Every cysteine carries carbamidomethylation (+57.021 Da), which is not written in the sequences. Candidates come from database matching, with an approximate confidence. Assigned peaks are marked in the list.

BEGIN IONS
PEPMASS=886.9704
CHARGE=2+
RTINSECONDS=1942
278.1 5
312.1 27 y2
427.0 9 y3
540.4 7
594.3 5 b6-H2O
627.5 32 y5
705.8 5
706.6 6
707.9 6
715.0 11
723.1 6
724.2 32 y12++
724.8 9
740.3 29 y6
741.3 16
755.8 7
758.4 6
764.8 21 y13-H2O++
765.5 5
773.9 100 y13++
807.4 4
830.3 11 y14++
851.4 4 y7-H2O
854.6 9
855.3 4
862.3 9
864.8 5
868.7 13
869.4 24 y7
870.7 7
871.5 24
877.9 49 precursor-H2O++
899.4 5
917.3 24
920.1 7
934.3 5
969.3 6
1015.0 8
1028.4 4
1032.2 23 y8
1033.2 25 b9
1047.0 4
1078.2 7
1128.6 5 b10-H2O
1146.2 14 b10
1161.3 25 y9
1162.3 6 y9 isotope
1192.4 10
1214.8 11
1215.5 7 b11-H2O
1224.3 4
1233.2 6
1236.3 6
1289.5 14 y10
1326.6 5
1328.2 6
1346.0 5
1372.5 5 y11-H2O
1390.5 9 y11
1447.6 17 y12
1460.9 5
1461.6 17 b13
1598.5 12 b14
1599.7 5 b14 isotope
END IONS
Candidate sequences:
#1 LLVGTQEYELSIDHR - almost certain, 99%
Matched intensity: 64% | Bond coverage: 13 of 14 | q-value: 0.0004 | Protein: Uncharacterized protein YutD (C8U37_112110, A0A2T5IJ31) | Position in protein: 48-62

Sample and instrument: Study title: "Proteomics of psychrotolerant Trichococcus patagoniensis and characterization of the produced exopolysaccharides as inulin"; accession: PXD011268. The sample under study is from Trichococcus patagoniensis. Experimental condition: strain: DSM 18806T; material: cells; treatment: growth at 30 °C; extract: French press lysate, in-gel tryptic digest; fraction: gel slice c. The digesting enzyme was trypsin. Mass spectrometer: LTQ Orbitrap. Fragmentation method: CID. Low-resolution MS/MS; allow 0.5 m/z on fragment masses.